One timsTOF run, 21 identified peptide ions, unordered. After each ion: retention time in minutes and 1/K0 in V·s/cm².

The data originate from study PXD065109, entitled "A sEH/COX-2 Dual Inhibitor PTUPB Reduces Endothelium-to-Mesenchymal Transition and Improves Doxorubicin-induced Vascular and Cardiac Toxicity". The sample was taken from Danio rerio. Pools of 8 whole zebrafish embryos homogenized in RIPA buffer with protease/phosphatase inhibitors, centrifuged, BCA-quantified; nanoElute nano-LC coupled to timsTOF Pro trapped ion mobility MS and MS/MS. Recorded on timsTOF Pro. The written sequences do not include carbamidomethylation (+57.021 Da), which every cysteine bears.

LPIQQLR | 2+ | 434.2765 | 33.5 min | 0.767
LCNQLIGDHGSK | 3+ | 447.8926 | 25.0 min | 0.736
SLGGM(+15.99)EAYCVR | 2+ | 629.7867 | 27.1 min | 0.888
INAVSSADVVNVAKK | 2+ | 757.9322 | 60.5 min | 1.097
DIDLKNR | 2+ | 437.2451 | 21.7 min | 0.757
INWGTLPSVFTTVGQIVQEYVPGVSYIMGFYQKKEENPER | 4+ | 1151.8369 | 69.9 min | 1.063
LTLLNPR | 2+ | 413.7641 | 34.5 min | 0.778
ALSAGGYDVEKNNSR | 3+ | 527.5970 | 24.1 min | 0.805
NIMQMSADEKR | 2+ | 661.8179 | 25.7 min | 0.937
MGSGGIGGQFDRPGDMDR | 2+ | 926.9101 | 62.5 min | 1.139
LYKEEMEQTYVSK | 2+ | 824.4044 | 60.2 min | 1.040
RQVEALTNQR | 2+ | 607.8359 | 20.3 min | 0.886
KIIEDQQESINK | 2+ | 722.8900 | 22.6 min | 0.961
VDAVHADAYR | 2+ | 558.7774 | 22.0 min | 0.885
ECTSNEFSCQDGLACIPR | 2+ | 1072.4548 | 53.4 min | 1.137
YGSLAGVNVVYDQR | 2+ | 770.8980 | 56.3 min | 0.993
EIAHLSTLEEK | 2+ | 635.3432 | 29.5 min | 0.928
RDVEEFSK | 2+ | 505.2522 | 20.4 min | 0.821
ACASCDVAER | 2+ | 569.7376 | 18.5 min | 0.834
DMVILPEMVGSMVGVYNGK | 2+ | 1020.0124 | 67.7 min | 1.151
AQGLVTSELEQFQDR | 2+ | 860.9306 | 60.9 min | 1.056